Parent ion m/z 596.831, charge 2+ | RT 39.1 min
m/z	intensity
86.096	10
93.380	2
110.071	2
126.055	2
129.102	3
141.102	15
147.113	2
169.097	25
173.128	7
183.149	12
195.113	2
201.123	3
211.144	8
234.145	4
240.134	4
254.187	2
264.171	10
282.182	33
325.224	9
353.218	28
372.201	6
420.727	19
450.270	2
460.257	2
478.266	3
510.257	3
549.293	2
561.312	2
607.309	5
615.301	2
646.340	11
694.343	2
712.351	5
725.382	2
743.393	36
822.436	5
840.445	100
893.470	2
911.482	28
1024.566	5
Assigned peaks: 147.113 -> y1 +K, 234.145 -> y2 +S, 549.293 -> y5 +SVE, 646.340 -> y6 +P, 743.393 -> y7 +P, 372.201 -> y7++, 840.445 -> y8 +P, 420.727 -> y8++, 911.482 -> y9 +A, 1024.566 -> y10 +I, 561.312 -> y11++ +P, 169.097 -> b2 +AP, 282.182 -> b3 +I, 353.218 -> b4 +A, 450.270 -> b5 +P, 129.102 -> y1-H2O, 725.382 -> y7-H2O, 822.436 -> y8-H2O, 893.470 -> y9-H2O, 264.171 -> b3-H2O, 141.102 -> a2, 254.187 -> a3, 325.224 -> a4, 183.149 -> PI-CO internal, 195.113 -> PP internal, 211.144 -> PI internal, 478.266 -> PPPSV internal, 510.257 -> PPSVE internal, 607.309 -> PPPSVE internal, 86.096 -> L/I immonium
Matches:
1. APIAPPPSVESK 0.99
Modified residues: none
Chemical formula: C54H89N13O17
Calculated mass: 1191.6499 Da
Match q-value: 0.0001
Termini: one end was not made by the enzyme

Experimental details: This sample is of Arabidopsis thaliana origin. Sample conditions: genotype: DCS3 overexpression (HA tag); treatment: immunoprecipitation bait DCS3 (HA tag). Enzyme: trypsin. Peptides were fragmented with HCD and the spectra were recorded on Orbitrap Fusion.